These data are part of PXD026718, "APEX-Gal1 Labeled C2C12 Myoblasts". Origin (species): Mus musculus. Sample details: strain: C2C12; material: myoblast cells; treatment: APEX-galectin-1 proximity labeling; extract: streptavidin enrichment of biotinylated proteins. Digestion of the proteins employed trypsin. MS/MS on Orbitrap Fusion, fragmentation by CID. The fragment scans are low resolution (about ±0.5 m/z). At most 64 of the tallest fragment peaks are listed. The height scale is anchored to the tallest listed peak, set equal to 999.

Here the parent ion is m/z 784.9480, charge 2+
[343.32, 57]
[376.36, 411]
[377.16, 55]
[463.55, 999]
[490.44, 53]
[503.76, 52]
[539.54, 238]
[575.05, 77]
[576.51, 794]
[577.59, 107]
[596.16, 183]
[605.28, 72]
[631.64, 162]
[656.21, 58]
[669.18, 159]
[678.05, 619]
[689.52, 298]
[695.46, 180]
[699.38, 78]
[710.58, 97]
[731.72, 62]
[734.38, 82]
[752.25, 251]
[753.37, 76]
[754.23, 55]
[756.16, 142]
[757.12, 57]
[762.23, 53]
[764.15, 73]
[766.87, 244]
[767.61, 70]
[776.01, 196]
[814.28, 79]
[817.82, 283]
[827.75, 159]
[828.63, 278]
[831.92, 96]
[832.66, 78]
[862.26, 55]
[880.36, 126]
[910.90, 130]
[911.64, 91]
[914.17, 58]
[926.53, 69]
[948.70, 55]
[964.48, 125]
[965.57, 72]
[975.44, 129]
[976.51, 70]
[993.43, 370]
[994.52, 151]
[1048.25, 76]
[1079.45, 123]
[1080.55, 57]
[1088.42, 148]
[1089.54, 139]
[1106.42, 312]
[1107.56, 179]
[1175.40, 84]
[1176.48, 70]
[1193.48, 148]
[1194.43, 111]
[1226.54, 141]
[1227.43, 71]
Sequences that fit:
  TIQFDFQILSK[TMT6plex] | very strong, 99%
Mods: a TMT 6/10/11-plex tag on K11
Chemical formula: C71[13C]4H118N15[15N]O20
Calculated monoisotopic mass: 1567.8813 Da
Precursor mass error: +0.1 ppm
Cleavages seen: 9 of 10
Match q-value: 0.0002
From protein: Integrin alpha-5 (Itga5, P11688)
Position in protein: 763-773
Measured neutral mass: 1567.881 Da
Residues whose order the peaks leave open: T1-I2
Matched peaks: b3+ = 343.32 | y1+ = 376.36 | y1+ isotope = 377.16 | y2+ = 463.55 | b4+ = 490.44 | y3+ = 576.51 | y3+ isotope = 577.59 | b5+ = 605.28 | y9++ = 678.05 | y4+ = 689.52 | b6-H2O+ or y10++ = 734.38 | b6+ = 752.25 | b6+ isotope = 753.37 | parent-H2O++ = 776.01 | b7-H2O+ = 862.26 | b7+ = 880.36 | y6+ = 964.48 | b8-H2O+ = 975.44 | b8+ = 993.43 | b8+ isotope = 994.52 | y7+ = 1079.45 | y7+ isotope = 1080.55 | b9-H2O+ = 1088.42 | b9+ = 1106.42 | b9+ isotope = 1107.56 | b10+ = 1193.48 | b10+ isotope = 1194.43 | y8+ = 1226.54 | y8+ isotope = 1227.43